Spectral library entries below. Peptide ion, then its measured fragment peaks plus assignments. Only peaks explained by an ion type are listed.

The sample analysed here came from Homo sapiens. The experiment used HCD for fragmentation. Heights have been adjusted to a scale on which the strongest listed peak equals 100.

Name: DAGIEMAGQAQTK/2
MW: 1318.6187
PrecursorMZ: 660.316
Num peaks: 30
101.072 13 Q immonium
102.055 7 E immonium
129.066 10 internal AG
129.103 24 y1-H2O
130.086 9 y1-NH3
143.118 30 internal GI-CO
147.113 14 y1
159.077 24 a2
171.113 14 internal GI
187.072 35 b2
200.103 18 internal QA
243.134 5 internal IE
244.093 100 b3
248.161 12 y2
257.125 30 internal AGQ
300.155 10 internal GIE
329.182 28 a4
357.176 17 b4
358.209 7 y3-H2O
359.192 4 y3-NH3
376.219 13 y3
447.257 22 y4
486.222 12 b5
575.315 4 y5
632.337 43 y6
703.375 46 y7
834.415 49 y8
945.444 15 y9-H2O
963.457 69 y9
1133.557 8 y11
ID confidence: 0.99

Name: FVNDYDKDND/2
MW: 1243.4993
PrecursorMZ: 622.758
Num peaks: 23
120.081 56 F immonium
134.044 2 y1
136.076 2 Y immonium
219.149 100 a2
230.077 3 y2-H2O
247.144 27 b2
295.104 3 y5-NH3++
329.145 2 internal VND
361.186 4 b3
393.140 2 internal NDY
474.177 2 y4-NH3
476.215 3 b4
491.205 4 y4
508.165 3 internal NDYD
589.212 3 y5-NH3
606.232 9 y5
751.292 7 y6-H2O
752.280 4 y6-NH3
769.295 4 y6
867.303 3 y7-NH3
884.323 9 y7
981.349 18 y8-NH3
998.368 47 y8
ID confidence: 0.99